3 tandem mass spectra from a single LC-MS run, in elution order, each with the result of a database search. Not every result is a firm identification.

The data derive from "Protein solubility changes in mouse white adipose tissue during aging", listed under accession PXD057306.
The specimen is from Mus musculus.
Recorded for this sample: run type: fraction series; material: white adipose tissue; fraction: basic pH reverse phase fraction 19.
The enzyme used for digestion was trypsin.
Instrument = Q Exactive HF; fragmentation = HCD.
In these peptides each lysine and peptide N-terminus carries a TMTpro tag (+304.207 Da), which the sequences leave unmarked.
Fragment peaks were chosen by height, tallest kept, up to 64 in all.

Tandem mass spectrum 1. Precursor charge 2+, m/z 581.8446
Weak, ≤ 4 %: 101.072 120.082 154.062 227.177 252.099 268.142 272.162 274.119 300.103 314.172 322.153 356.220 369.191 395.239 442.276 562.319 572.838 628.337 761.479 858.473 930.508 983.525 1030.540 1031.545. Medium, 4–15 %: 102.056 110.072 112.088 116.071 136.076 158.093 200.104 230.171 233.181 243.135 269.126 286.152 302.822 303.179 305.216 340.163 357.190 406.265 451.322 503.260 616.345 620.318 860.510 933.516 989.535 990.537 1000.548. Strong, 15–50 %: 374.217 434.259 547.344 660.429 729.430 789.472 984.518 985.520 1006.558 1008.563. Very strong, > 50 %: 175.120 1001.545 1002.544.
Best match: ELLEAQR (90%)
Peak identities:
101.07,imm Q
102.06,imm E
112.09,imm R-NH3
158.09,y1-NH3
175.12,y1
286.15,y2-NH3
303.18,y2
305.22,whole tag
314.17,internal LEA
356.22,internal LLE
357.19,y3-NH3
374.22,y3
406.27,a1
434.26,b1
503.26,y4
547.34,b2
572.84,parent-H2O(2+)
616.35,y5
660.43,b3
729.43,y6
761.48,a4
789.47,b4
860.51,b5

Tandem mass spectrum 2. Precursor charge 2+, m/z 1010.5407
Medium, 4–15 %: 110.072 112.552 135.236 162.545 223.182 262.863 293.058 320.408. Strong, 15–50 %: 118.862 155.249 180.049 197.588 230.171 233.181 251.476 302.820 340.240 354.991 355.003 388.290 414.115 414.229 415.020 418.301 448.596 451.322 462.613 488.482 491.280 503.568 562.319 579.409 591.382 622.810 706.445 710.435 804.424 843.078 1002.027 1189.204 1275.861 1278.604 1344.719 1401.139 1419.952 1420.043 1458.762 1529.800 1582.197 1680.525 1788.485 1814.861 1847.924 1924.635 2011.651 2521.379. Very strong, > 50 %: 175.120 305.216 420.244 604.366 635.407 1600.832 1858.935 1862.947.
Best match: DAANQSIQEAAILTDR (85%)
Peak identities:
175.12,y1
305.22,whole tag
420.24,b1
491.28,b2
562.32,b3
804.42,b5
1002.03,parent-NH3(2+)
1344.72,y12
1458.76,y13
1529.80,y14
1600.83,y15

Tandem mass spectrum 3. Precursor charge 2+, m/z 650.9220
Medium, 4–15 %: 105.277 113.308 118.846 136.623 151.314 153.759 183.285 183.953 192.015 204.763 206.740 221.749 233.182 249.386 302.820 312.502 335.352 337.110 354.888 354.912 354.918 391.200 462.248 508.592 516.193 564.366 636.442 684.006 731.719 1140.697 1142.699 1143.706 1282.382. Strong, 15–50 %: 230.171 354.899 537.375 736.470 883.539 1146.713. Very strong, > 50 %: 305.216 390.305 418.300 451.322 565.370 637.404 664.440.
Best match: no confident match